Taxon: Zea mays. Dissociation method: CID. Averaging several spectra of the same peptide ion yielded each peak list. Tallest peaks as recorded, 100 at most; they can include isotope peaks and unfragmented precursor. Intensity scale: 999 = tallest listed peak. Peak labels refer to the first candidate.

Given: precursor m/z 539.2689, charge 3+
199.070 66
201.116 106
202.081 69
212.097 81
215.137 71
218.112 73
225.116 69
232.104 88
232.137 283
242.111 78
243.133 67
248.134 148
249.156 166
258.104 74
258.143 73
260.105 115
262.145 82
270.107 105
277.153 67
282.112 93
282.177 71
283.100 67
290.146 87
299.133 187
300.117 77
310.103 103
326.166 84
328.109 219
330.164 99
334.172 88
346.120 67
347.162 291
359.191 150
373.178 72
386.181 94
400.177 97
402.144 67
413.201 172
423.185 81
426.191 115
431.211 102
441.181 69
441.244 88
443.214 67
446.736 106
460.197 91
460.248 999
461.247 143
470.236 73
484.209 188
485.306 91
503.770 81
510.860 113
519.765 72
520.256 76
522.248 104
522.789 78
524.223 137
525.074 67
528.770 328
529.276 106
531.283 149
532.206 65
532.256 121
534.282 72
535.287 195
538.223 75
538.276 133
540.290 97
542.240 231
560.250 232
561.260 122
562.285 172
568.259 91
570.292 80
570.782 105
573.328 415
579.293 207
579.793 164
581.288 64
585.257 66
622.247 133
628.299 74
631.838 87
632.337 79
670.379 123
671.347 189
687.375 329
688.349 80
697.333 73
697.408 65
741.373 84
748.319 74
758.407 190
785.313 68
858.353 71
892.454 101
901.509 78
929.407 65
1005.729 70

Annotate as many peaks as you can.
m/z 232.137: y2 +GR
m/z 347.162: y3 +D
m/z 460.248: y4 +L
m/z 573.328: y5 +I
m/z 687.375: y6 +N
m/z 758.407: y7 +A
m/z 528.770: y10^2+ +PSN
m/z 579.293: y11^2+ +T
m/z 346.120: b3 +ESE
m/z 560.250: b5 +LT
m/z 929.407: b9
m/z 443.214: y4-NH3
m/z 741.373: y7-NH3
m/z 519.765: y10-H2O^2+
m/z 520.256: y10-NH3^2+
m/z 570.292: y11-H2O^2+
m/z 570.782: y11-NH3^2+
m/z 199.070: b2-H2O
m/z 328.109: b3-H2O
m/z 542.240: b5-H2O
m/z 532.256: a5
m/z 299.133: internal PSN
m/z 330.164: internal SEL
m/z 400.177: internal TPSN
m/z 431.211: internal SELT
m/z 484.209: internal PSNAN
m/z 461.247: y4 iso1
m/z 529.276: y10^2+ iso1
m/z 561.260: b5 iso1
m/z 579.793: y11^2+ iso1

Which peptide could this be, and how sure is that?
ESELTPSNANILDGR, probability 99%

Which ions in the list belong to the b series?
b3, b5 and b9.

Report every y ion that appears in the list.
y2, y3, y4, y5, y6, y7, y10 and y11.